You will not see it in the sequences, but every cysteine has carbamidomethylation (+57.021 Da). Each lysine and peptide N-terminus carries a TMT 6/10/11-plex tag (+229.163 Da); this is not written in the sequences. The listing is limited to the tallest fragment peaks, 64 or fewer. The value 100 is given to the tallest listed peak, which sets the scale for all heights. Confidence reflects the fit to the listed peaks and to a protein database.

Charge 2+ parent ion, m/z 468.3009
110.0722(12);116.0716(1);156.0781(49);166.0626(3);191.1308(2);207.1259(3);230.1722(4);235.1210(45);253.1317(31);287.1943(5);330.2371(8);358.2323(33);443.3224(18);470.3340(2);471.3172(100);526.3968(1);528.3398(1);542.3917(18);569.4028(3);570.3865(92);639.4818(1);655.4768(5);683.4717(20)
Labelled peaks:
- 156.0781: y1
- 253.1317: y2
- 287.1943: b1
- 358.2323: b2
- 471.3172: b3
- 570.3865: b4
- 683.4717: b5
- 235.1210: y2-H2O
- 330.2371: a2
- 443.3224: a3
- 542.3917: a4
- 655.4768: a5
- 110.0722: imm H
- 230.1722: whole tag
Peptide: GALVLPH [confident]
Mods: only the fixed ones
Precursor mass error: +7.4 ppm
Explained intensity: 96%
Cleavages seen: 6 of 6
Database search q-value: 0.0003
Source protein: Large ribosomal subunit protein uL1 (rplA, B8G1V1)
Protein positions: 61-67
Species: Desulfitobacterium hafniense

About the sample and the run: The sample was taken from Desulfitobacterium hafniense DCB-2. Recorded for this sample: strain: DCB-2; material: cells; extract: OFF-Gel peptide fraction; fraction: 10. Digestion was done with trypsin. Mass spectrometer Orbitrap Fusion Lumos, fragmentation HCD.